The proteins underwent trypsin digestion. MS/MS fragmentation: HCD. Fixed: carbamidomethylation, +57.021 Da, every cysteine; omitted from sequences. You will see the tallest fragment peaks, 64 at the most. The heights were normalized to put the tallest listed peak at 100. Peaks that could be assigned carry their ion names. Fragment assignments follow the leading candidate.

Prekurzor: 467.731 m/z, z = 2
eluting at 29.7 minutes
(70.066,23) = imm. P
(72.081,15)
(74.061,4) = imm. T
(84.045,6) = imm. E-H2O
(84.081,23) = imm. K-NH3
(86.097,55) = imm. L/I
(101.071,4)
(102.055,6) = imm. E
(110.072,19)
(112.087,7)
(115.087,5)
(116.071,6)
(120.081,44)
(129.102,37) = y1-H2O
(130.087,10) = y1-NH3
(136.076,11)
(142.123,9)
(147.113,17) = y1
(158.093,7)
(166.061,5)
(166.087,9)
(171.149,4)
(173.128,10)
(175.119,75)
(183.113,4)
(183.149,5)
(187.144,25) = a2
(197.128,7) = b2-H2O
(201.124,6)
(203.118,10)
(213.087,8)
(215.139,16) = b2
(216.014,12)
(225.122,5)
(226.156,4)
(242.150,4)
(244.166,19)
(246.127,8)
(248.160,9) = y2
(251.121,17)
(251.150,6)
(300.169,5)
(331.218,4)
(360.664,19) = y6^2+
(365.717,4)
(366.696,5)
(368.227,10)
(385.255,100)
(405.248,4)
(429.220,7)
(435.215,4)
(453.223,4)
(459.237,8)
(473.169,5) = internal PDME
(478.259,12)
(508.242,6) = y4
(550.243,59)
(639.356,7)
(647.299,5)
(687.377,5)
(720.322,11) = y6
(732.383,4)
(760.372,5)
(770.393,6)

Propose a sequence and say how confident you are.
LTPDMETK (0.98)

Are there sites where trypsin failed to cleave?
None were missed.

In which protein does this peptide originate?
Integrator complex subunit 3 (Ints3, Q7TPD0), residues 304 to 311.